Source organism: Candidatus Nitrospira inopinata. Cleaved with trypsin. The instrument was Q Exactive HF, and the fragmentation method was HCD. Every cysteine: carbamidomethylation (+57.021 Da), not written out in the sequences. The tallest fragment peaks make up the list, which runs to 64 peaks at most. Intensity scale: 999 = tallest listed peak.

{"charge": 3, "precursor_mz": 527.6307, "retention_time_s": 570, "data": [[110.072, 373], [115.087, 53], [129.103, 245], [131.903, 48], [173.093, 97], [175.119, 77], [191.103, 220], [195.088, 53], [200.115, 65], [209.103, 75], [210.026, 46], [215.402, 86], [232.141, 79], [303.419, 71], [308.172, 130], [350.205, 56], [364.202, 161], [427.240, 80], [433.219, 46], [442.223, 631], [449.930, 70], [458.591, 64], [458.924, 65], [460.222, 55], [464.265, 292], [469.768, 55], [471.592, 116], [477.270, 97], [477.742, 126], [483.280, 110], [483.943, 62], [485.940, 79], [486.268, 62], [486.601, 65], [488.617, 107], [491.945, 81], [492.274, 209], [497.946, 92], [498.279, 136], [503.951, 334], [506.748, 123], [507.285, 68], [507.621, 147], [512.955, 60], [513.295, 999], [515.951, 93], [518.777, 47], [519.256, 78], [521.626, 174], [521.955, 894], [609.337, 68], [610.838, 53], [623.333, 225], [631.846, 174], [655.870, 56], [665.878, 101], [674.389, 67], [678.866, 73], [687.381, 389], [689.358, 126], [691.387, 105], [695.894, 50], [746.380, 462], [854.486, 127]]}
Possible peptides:
- [Carbamyl]-RAGVGSRPRPAGGKTA, toss-up
Measured neutral mass: 1579.870 Da
Fragment assignments: 173.093 [y2-H2O], 191.103 [y2], 200.115 [b1], 364.202 [b7++], 427.240 [b4], 486.268 [y6-H2O], 521.626 [precursor-H2O+++], 521.955 [precursor-NH3+++], 623.333 [b13-NH3++], 631.846 [b13++], 655.870 [y14++], 687.381 [b14-NH3++], 691.387 [y15++], 695.894 [b14++], 854.486 [y9]